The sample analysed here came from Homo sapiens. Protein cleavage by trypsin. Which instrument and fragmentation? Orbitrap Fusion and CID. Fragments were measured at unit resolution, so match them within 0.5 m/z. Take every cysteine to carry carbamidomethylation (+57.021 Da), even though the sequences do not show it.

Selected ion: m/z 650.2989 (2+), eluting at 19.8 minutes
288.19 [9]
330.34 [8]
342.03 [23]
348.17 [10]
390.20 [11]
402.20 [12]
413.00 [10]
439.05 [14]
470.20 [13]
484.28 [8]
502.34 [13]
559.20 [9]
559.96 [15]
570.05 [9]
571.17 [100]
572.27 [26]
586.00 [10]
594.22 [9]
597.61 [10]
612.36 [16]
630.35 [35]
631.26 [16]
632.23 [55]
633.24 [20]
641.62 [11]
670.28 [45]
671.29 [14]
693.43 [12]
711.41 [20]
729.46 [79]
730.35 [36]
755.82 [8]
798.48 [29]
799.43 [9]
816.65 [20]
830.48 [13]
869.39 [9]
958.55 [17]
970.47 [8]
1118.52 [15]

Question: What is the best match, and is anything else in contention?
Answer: DLTTAGAVTQCY
Probability correct: 99%

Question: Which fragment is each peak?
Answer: y2 = 342.03, y3 = 470.20, y4 = 571.17, y5 = 670.28, y7 = 798.48, y8 = 869.39, y9 = 970.47, b3 = 330.34, b5 = 502.34, b6 = 559.20, b7 = 630.35, b8 = 729.46, b9 = 830.48, b10 = 958.55, b11 = 1118.52, b5-H2O = 484.28, b7-H2O = 612.36, b8-H2O = 711.41, p-H2O++ = 641.62, y4 13C = 572.27, b7 13C = 631.26, y5 13C = 671.29, b8 13C = 730.35, y7 13C = 799.43

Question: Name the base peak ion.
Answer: The identity of the m/z 571.17 peak is y4: the last 4 residues (TQCY), charge 1+.